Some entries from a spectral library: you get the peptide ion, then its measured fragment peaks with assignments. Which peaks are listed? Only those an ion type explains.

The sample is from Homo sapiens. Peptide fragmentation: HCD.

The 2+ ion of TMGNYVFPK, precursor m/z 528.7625
120.081	73	imm. F
129.102	104	y1-H2O
130.086	31	y1-NH3
136.076	235	imm. Y
147.113	171	y1
172.071	73	internal-GN
205.100	999	a2
217.133	30	internal-FP-CO
226.154	113	y2-H2O
233.095	132	b2
235.144	35	internal-YV-CO
244.165	883	y2
245.128	57	internal-FP
250.118	33	internal-NY-CO
263.139	63	internal-YV
272.106	27	b3-H2O
278.113	95	internal-NY
290.113	85	b3
303.112	36	internal-MGN
335.134	496	internal-GNY
373.222	32	y3-H2O
377.181	78	internal-NYV
391.233	559	y3
434.203	280	internal-GNYV
466.173	34	internal-MGNY
490.301	81	y4
653.366	68	y5
767.400	46	y6
824.429	522	y7
Probability correct: 99%

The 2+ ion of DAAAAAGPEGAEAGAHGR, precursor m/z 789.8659
110.072	30	imm. H
143.082	36	internal-AA
175.119	39	y1
187.071	145	b2
214.119	87	internal-AAA
232.140	81	y2
258.108	415	b3
284.124	109	internal-GPE
285.155	66	internal-AAAA
311.134	64	b4-H2O
329.145	454	b4
369.198	39	y3
372.188	37	a5
382.173	81	b5-H2O
400.183	361	b5
471.219	136	b6
497.260	70	y5
526.251	159	y11++
528.241	73	b7
554.763	217	y12++
568.294	162	y6
590.279	126	y13++
625.799	96	y14++
661.315	81	y15++
697.337	100	y7
736.335	29	b9-H2O
754.344	28	b9
768.379	61	y8
825.394	299	y9
954.443	71	y10
1051.491	610	y11
1108.512	999	y12
1179.550	571	y13
1250.590	284	y14
1321.621	114	y15
Probability correct: 99%

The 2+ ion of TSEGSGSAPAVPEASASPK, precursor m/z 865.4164
129.102	22	y1-H2O
161.092	22	a2
169.097	26	internal-AP
171.077	25	b2-H2O
189.087	28	b2
199.071	27	internal-SE-H2O
217.081	21	internal-SE
244.166	36	y2
268.166	22	internal-PAV
300.118	20	b3-H2O
357.140	34	b4-H2O
444.174	29	b5-H2O
501.193	23	b6-H2O
560.308	40	y6
588.235	33	b7-H2O
606.227	26	b7
659.262	166	b8-H2O
677.271	79	b8
768.391	70	y8-H2O
786.397	758	y8
885.464	35	y9
944.436	26	b11
956.501	26	y10
1035.551	24	y11-H2O
1053.556	999	y11
1124.608	144	y12
1268.643	76	y14
1412.705	45	y16
Probability correct: 99%